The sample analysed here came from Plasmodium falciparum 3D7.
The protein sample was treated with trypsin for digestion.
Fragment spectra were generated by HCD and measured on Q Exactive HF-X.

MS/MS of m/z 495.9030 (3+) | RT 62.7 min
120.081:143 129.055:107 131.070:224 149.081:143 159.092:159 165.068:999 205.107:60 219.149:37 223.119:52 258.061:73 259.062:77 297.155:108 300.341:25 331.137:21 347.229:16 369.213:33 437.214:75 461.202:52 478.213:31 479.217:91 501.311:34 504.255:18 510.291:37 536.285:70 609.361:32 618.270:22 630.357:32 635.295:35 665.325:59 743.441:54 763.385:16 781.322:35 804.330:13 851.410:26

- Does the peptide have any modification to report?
  No, there is none to report.

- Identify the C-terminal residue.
  R = arginine.

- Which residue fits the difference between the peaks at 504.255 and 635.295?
  Delta = 131.040; match: methionine (M) (residue mass 131.040).

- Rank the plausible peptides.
  * KFNNMWEVFDR (confidence 99%)

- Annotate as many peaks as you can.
  y3 (437.21), y4 (536.29), y5 (665.33), y6 (851.41), b4 (504.26), b5 (635.30), b5-NH3 (618.27), imm. F (120.08), imm. W (159.09)

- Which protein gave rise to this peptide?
  Long-chain-fatty-acid--CoA ligase (PF3D7_0525100, Q8I3L4), residues 43 to 53.

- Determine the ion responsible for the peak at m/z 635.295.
  m/z 635.295 is due to b5, that is, the first 5 residues (KFNNM), charge 1+.

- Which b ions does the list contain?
  b4 and b5.

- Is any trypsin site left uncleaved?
  1, C-terminal to K1.